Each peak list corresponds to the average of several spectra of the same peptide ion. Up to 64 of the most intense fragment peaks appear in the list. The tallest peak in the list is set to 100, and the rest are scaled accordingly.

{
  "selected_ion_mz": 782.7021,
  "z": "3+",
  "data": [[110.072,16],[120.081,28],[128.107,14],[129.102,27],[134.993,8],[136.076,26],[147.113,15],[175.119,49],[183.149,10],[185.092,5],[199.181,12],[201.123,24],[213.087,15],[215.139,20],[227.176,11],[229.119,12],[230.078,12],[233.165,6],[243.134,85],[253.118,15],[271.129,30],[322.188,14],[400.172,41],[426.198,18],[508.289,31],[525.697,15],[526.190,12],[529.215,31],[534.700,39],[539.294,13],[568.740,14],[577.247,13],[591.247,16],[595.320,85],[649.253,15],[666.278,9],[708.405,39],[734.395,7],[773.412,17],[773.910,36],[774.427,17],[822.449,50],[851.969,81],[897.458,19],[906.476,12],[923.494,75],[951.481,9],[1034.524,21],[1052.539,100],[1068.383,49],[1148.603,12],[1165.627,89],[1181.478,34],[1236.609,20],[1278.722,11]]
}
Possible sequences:
  M[Oxidation]KDEEW[Trp->Kynurenin]NDIIETNLSSVFR: firm
Modified residues: oxidation on M1 and oxidation to kynurenine on W6
Theoretical neutral mass: 2345.0845 Da
Matched intensity: 65%
Cleavages seen: 11 of 18
Order taken from the database: M1-E5, W6-D8, S16-V17
Annotated peaks: immonium F 120.081, y1 175.119, int(II-CO) 199.181, int(LS) 201.123, int(IE-CO) 215.139, int(II) 227.176, int(DI) 229.119, int(ND) 230.078, int(IE) 243.134, y2 322.188, y4 508.289, b8-H2O²⁺ 525.697, b8-NH3²⁺ 526.190, b8²⁺ 534.700, b9²⁺ 591.247, y5 595.320, b5 649.253, y6 708.405, y7 822.449, y8-NH3 906.476, y8 923.494, y9-H2O 1034.524, y9 1052.539, b8 1068.383, y10-NH3 1148.603, y10 1165.627, b9 1181.478, y11 1278.722

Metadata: Taxonomy: Escherichia coli. Fragmentation mode: HCD.